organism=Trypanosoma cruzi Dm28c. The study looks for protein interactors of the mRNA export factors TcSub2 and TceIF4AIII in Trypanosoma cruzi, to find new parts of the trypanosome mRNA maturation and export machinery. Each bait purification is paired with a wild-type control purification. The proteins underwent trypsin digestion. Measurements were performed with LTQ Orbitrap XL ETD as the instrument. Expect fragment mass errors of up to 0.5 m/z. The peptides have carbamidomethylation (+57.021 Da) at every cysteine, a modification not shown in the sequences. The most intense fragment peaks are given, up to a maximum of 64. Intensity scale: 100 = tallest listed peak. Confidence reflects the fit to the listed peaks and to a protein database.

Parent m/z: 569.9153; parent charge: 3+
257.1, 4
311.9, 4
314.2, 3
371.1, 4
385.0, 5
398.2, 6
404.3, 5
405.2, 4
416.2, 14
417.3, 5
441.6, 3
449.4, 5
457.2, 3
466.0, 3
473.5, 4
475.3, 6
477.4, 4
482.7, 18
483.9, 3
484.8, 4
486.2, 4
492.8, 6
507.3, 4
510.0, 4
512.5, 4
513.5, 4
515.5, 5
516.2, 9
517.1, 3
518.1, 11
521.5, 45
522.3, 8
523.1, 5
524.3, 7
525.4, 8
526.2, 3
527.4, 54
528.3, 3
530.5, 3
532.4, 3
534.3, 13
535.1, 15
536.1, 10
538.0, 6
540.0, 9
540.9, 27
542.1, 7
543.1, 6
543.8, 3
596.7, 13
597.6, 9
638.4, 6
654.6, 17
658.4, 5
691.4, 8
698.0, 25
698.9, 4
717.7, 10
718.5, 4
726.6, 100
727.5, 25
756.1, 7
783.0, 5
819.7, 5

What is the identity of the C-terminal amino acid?
That is arginine (R).

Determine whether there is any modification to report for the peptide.
Negative.

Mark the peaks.
404.3 y4
475.3 y5
638.4 y6
540.0 y10²⁺
596.7 y11²⁺
654.6 y12²⁺
698.0 y13²⁺
726.6 y14²⁺
257.1 b3
314.2 b4
516.2 b6
517.1 b6+i

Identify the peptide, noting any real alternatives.
AGQGSDNDTSHYAAASR (99%)

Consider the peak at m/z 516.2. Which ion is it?
You are looking at b6 at m/z 516.2, which corresponds to the first 6 residues (AGQGSD), charge 1+.

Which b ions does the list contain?
b3, b4 and b6.

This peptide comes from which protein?
Uncharacterized protein (TCDM_00984, V5DS07), residues 353 to 369.

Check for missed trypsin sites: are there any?
No site was missed.